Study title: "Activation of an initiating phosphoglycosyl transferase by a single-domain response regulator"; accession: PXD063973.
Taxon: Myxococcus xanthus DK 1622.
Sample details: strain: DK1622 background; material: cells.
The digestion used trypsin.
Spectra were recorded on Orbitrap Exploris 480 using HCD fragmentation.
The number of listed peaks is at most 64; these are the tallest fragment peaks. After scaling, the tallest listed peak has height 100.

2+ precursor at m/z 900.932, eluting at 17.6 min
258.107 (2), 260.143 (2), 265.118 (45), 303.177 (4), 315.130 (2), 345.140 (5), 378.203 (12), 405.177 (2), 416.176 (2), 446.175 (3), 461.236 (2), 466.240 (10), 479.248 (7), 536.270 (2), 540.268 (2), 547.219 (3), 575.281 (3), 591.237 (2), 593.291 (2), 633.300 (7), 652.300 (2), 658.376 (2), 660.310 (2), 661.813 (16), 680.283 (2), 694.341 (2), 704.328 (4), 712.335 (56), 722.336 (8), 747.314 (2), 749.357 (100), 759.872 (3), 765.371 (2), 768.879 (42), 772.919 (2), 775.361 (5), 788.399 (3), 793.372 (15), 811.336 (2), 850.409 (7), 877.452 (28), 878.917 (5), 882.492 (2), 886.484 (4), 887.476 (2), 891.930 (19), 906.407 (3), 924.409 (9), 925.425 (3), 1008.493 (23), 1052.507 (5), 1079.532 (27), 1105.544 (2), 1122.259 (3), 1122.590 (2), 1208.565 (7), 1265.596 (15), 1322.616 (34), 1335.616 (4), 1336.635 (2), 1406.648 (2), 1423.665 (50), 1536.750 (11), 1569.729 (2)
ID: TYITGGEAMKPGEYAGR (confidence 0.99)
Modified residues: none
Chemical formula: C78H121N21O26S
Calculated monoisotopic mass: 1799.8512 Da
Matched intensity: 92%
Protein match: Transketolase (tkt, Q1CVV7)
Protein positions: 403-419
Order not fixed by the main ion series: G12-E13, G16-R17
Fragment annotation: 258.107 is internal-GEA, 260.143 is internal-MK, 265.118 is b2, 303.177 is y3, 315.130 is internal-GGEA, 345.140 is internal-TGGE, 378.203 is b3, 461.236 is b4-H2O, 466.240 is y4, 479.248 is b4, 536.270 is b5, 540.268 is y10²⁺, 575.281 is b11²⁺, 593.291 is b6, 633.300 is y12²⁺, 652.300 is y6, 661.813 is y13²⁺, 694.341 is a7, 704.328 is b7-H2O, 712.335 is y14²⁺, 722.336 is b7, 749.357 is y7, 759.872 is y15-H2O²⁺, 768.879 is y15²⁺, 775.361 is b8-H2O, 793.372 is b8, 850.409 is y16²⁺, 877.452 is y8, 891.930 is prec-H2O²⁺, 906.407 is b9-H2O, 924.409 is b9, 1008.493 is y9, 1052.507 is b10, 1079.532 is y10, 1208.565 is y11, 1265.596 is y12, 1322.616 is y13, 1335.616 is b13, 1406.648 is y14-NH3, 1423.665 is y14, 1536.750 is y15, 1569.729 is b15